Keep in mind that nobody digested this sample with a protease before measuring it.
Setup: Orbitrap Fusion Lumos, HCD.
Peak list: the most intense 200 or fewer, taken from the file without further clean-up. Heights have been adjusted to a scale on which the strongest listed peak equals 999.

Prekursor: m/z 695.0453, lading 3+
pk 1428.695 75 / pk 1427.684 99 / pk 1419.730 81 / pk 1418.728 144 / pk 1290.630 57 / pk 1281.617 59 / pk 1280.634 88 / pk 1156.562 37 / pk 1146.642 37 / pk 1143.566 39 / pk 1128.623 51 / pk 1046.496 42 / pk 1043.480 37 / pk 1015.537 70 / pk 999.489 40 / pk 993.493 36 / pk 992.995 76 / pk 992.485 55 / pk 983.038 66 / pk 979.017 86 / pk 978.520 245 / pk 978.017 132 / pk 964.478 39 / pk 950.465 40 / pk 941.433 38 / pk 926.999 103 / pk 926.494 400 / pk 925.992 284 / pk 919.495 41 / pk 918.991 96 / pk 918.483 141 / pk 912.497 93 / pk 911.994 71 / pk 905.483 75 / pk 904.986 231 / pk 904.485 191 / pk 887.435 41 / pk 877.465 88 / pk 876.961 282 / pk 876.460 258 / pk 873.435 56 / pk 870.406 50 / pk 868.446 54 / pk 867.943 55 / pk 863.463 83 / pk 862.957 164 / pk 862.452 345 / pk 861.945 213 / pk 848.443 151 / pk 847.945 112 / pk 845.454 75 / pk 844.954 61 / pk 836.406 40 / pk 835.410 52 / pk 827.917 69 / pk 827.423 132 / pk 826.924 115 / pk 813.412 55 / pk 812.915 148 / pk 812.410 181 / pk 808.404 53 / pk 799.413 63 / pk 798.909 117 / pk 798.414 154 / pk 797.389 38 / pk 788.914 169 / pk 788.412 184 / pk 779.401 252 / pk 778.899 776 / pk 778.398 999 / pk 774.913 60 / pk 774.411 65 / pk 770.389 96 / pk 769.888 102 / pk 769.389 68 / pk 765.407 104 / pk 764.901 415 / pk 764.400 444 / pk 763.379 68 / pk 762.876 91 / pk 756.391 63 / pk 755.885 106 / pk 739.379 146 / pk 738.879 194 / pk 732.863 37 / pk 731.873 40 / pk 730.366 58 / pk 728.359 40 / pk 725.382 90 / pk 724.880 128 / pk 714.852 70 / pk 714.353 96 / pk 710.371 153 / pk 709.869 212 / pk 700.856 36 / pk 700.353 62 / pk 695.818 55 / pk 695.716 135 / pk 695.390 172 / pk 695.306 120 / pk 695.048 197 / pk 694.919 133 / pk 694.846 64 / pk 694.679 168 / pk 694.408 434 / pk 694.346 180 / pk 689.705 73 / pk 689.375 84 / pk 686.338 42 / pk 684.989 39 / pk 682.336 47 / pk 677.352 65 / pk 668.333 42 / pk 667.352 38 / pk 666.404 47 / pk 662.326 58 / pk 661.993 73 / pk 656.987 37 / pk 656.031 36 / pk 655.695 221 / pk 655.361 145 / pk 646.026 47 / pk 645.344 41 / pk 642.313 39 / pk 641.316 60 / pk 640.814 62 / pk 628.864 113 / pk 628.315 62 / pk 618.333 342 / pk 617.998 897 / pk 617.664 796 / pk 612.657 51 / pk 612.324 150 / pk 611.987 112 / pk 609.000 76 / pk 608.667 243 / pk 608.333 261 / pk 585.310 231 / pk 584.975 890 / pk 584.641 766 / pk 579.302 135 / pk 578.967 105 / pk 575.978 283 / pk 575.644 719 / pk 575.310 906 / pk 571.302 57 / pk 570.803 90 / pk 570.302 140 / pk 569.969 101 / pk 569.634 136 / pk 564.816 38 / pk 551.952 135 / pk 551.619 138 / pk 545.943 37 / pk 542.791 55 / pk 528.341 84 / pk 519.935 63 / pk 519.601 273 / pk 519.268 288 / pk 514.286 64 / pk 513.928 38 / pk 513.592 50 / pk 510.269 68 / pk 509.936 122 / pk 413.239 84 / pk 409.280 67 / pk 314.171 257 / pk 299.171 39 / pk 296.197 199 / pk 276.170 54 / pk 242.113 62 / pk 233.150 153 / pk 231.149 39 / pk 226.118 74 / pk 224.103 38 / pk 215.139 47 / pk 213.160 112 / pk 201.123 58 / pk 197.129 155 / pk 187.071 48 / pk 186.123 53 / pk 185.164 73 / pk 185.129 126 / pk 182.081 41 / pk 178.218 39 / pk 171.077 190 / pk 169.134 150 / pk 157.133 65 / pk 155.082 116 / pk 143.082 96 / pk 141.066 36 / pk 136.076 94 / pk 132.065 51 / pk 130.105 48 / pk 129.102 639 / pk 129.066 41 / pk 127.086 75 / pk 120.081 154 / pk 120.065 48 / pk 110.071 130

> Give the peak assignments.
120.065: y1+ +T | 233.150: y2+ +L | 528.341: y5+ +PVV | 847.945: y15++ | 904.485: y16++ +L | 978.017: y17++ +F | 276.170: b2+ +KF | 645.344: b11++ | 1418.728: b12+ +E | 709.869: b12++ | 778.398: b13++ +H | 826.924: b14++ +P | 876.460: b15++ +V | 925.992: b16++ +V | 215.139: y2-H2O+ | 774.411: y14-H2O++ | 186.123: b3-H2O++ | 769.389: b13-H2O++ | 769.888: b13-NH3++ | 867.943: b15-NH3++ | 689.375: precursor-NH3+++ | 695.048: precursor+++ | 296.197: internal-PVV | 409.280: internal-PVVL | 110.071: imm. H | 120.081: imm. F | 689.705: precursor-NH3+++ isotope | 710.371: b12++ isotope | 770.389: b13-NH3++ isotope | 774.913: y14-H2O++ isotope | 778.899: b13++ isotope | 779.401: b13++ 2nd isotope | 827.423: b14++ isotope | 827.917: b14++ 2nd isotope | 848.443: y15++ isotope | 868.446: b15-NH3++ isotope | 876.961: b15++ isotope | 877.465: b15++ 2nd isotope | 904.986: y16++ isotope | 905.483: y16++ 2nd isotope | 926.494: b16++ isotope | 926.999: b16++ 2nd isotope | 978.520: y17++ isotope | 979.017: y17++ 2nd isotope | 1419.730: b12+ isotope

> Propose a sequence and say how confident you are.
KFLEEATRVSQEHPVVLT (near certain, 99%)

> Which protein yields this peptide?
Carbamoyl-phosphate synthase [ammonia], mitochondrial (CPS1, P31327), residues 1150 to 1167.

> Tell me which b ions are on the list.
b2, b11, b12, b13, b14, b15 and b16.

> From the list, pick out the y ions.
y1, y2, y5, y15, y16 and y17.